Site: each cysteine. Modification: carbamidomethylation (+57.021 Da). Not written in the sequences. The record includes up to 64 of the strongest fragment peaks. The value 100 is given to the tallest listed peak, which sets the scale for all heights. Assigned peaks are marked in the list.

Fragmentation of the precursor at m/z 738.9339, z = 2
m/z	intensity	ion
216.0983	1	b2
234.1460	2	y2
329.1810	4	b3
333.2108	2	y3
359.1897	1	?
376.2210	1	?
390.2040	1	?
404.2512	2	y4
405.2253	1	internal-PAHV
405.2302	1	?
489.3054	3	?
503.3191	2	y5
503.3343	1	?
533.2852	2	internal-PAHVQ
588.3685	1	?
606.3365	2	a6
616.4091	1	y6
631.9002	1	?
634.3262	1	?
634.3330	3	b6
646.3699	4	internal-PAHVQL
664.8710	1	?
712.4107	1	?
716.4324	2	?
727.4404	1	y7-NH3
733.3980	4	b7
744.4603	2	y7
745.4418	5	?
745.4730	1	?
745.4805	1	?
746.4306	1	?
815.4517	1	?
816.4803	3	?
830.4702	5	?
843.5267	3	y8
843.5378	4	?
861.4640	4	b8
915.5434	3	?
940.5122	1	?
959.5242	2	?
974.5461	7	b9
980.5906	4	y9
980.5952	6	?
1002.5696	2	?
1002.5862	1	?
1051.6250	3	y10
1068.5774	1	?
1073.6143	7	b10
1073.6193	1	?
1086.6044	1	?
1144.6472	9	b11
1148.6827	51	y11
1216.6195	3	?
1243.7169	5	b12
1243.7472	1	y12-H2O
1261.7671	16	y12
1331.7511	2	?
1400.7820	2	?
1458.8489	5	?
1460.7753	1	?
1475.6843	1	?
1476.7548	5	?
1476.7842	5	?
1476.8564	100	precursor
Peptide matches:
* SQLPAHVQLVAVSK 99%
Mass error: +4.9 ppm
Intensity explained: 75%
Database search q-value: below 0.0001
From protein: Pyridoxal phosphate homeostasis protein (D1632_10105, A0A3M7LAZ3)
Location: 12-25
Species: Chryseobacterium nematophagum
Order not fixed by the main ion series: S1-Q2, S13-K14
Probably mixed in: FLEQQNQVLQTK, charge 2, m/z 738.40; its peaks: y3 (376.2210), b3 (390.2040), y4 (489.3054), y5 (588.3685), y6 (716.4324), y7 (830.4702)

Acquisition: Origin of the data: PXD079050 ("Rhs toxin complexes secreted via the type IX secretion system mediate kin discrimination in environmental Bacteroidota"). The biological material was derived from Chryseobacterium nematophagum. Sample conditions: material: culture supernatant (secreted proteins); time: overnight culture; extract: TCA precipitation. Proteolysis was carried out with trypsin. The mass spectrometer was timsTOF HT.